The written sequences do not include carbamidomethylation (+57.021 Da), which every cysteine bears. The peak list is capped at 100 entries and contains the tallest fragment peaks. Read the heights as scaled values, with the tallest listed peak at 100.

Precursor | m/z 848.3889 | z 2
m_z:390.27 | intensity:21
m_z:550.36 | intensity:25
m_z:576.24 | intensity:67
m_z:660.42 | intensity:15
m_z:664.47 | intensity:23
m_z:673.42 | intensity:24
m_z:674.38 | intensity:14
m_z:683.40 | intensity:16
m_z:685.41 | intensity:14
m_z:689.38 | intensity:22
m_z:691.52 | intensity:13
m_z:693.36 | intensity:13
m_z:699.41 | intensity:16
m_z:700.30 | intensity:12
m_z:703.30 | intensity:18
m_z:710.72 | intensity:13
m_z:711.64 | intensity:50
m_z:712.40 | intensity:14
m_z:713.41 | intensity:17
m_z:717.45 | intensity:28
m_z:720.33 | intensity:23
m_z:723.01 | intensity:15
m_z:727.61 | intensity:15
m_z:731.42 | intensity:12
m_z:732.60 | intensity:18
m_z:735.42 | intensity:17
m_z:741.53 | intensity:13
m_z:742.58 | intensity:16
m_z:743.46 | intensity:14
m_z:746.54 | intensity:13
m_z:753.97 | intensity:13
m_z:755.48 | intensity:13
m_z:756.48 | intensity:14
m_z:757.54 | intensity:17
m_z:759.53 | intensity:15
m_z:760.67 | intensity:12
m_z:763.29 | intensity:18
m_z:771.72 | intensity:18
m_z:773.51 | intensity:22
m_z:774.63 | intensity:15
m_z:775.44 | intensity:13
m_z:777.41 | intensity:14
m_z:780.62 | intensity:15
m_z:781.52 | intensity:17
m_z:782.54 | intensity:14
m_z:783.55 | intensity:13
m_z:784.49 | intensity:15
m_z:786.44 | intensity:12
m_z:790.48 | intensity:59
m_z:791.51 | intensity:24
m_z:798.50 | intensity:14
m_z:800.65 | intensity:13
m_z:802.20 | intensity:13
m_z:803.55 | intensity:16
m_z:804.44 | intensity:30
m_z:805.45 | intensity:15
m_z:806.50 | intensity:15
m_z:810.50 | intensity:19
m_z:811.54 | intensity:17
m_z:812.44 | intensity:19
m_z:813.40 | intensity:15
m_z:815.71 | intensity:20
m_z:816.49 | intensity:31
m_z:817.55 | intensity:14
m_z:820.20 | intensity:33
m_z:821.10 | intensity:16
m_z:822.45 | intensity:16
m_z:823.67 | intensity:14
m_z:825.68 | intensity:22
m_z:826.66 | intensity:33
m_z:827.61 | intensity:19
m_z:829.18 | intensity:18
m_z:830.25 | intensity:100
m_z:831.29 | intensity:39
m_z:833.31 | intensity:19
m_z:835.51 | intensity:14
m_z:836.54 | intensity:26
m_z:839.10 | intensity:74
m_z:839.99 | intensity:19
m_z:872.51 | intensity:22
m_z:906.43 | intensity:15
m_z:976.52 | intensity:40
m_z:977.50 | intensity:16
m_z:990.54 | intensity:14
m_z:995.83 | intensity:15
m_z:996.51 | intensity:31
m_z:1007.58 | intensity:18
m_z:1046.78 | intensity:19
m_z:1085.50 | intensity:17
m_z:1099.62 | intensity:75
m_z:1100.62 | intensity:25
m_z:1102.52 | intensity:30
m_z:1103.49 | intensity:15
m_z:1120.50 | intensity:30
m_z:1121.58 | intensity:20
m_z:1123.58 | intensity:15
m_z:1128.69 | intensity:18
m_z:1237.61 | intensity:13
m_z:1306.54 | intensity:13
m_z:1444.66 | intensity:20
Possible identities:
  DVDENFWTIWSGAR - 0.99
Theoretical neutral mass: 1694.7689 Da
Bond coverage: 8 of 13
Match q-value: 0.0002
Identified fragments:
* 390.27 = y4
* 576.24 = y5
* 689.38 = y6
* 703.30 = b6-NH3
* 720.33 = b6
* 741.53 = y12^2
* 790.48 = y7
* 791.51 = y7 iso1
* 839.10 = p-H2O^2
* 906.43 = b7
* 976.52 = y8
* 977.50 = y8 iso1
* 1102.52 = b9-H2O
* 1120.50 = b9
* 1121.58 = b9 iso1
* 1123.58 = y9
* 1237.61 = y10
* 1306.54 = b10

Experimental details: Conditions of this sample: run type: standard; material: synthetic tryptic peptide pool. Setup: Orbitrap Fusion ETD, CID. The fragment scans are low resolution (about ±0.5 m/z). The peptides are synthetic standards.